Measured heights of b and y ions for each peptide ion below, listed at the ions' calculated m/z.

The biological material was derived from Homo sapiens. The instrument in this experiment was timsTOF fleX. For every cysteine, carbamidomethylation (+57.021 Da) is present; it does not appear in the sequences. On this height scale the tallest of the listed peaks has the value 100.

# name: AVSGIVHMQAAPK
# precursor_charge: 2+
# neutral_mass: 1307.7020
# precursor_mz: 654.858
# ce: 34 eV
795.418 , 86 b8;
881.466 , 22 y8;
923.477 , 49 b9;
994.514 , 73 b10;
994.550 , 100 y9;
1051.572 , 82 y10;
1065.551 , 49 b11;
1138.604 , 20 y11

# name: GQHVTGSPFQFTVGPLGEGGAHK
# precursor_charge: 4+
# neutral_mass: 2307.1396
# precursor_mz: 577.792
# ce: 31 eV
667.316 , 41 b7;
865.453 , 100 y9;
911.437 , 96 b9;
922.474 , 47 y10;
1021.543 , 75 y11;
1039.496 , 43 b10;
1122.590 , 22 y12

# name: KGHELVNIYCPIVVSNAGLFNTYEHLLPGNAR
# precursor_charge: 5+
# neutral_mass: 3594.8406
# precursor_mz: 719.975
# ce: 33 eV
851.439 , 45 y15(2+);
877.500 , 23 y8;
886.958 , 25 y16(2+);
891.505 , 40 b8;
912.477 , 17 b16(2+);
943.979 , 10 y17(2+);
947.996 , 41 b17(2+);
976.507 , 20 b18(2+);
987.495 , 100 y18(2+);
1006.543 , 30 y9;
1037.029 , 27 y19(2+);
1054.568 , 81 b9;
1086.563 , 20 y20(2+);
1169.606 , 32 y10

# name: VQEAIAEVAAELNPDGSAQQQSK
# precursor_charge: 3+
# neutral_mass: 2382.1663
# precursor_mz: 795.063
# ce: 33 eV
840.446 , 100 b8;
911.483 , 49 b9;
921.945 , 95 y18(2+);
948.438 , 10 y9;
982.520 , 37 b10;
1045.491 , 81 y10;
1078.527 , 37 y21(2+);
1111.563 , 55 b11;
1159.534 , 76 y11

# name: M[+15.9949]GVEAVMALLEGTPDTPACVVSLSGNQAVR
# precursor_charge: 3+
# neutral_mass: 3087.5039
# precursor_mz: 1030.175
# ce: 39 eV
844.464 , 28 y8;
885.944 , 100 y17(2+);
918.442 , 11 b9;
931.496 , 53 y9;
936.468 , 58 y18(2+);
964.978 , 61 y19(2+);
1029.500 , 32 y20(2+);
1030.564 , 54 y10;
1031.526 , 12 b10;
1129.632 , 83 y11;
1328.675 , 40 y26(2+)

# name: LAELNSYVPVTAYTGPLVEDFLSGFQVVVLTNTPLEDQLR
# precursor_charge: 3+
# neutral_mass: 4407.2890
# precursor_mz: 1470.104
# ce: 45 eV
791.393 , 49 b7;
870.468 , 40 y7;
890.462 , 53 b8;
971.516 , 100 y8;
1008.542 , 67 y18(2+);
1085.559 , 51 y9;
1086.583 , 19 b10;
1186.606 , 11 y10;
1187.631 , 29 b11;
1258.668 , 8 b12

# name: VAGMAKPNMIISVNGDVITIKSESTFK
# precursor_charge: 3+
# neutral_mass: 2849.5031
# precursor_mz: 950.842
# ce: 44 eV
1013.527 , 11 b10;
1040.562 , 27 y9;
1126.611 , 100 b11;
1147.109 , 65 y21(2+);
1213.643 , 11 b12

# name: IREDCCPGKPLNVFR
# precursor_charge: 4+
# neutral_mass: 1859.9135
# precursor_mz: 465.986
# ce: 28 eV
466.192 , 85 b7(2+);
607.276 , 93 b10(2+);
834.323 , 19 b6;
873.531 , 100 y7;
930.552 , 74 y8;
988.398 , 93 b8

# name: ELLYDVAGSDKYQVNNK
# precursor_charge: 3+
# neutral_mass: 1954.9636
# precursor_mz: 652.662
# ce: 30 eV
857.426 , 96 y15(2+);
893.484 , 56 y7;
913.968 , 100 y16(2+);
1008.511 , 73 y8;
1152.564 , 91 y10

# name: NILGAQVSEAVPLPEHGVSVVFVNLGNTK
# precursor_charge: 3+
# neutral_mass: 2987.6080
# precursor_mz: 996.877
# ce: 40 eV
783.436 , 43 b8;
848.954 , 75 y16(2+);
892.489 , 58 y8;
905.497 , 95 y17(2+);
912.479 , 32 b9;
954.023 , 100 y18(2+);
983.516 , 73 b10;
991.557 , 34 y9;
999.536 , 61 b20(2+);
1003.557 , 42 y19(2+);
1039.076 , 51 y20(2+);
1082.584 , 58 b11;
1090.625 , 26 y10;
1147.113 , 52 y22(2+)

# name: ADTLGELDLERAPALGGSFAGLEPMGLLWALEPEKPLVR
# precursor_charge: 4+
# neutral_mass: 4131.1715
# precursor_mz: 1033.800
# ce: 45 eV
815.378 , 32 b8;
925.024 , 44 y16(2+);
928.462 , 8 b9;
957.484 , 40 b19(2+);
967.557 , 23 y8;
989.545 , 20 y17(2+);
993.002 , 40 b20(2+);
1046.087 , 39 y18(2+);
1074.598 , 100 y19(2+);
1078.055 , 31 b22(2+);
1110.116 , 32 y20(2+)

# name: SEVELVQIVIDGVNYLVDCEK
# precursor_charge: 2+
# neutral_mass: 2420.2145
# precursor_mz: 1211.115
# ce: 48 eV
445.193 , 81 b4;
898.488 , 44 b8;
926.429 , 81 y7;
997.556 , 64 b9;
1040.472 , 44 y8;
1110.641 , 77 b10;
1196.562 , 45 y10;
1225.667 , 94 b11;
1311.589 , 100 y11

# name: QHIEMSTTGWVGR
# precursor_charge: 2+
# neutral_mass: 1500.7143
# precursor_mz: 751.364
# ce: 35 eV
827.372 , 26 b7;
863.437 , 30 y8;
985.441 , 40 b9;
994.477 , 100 y9;
1123.520 , 31 y10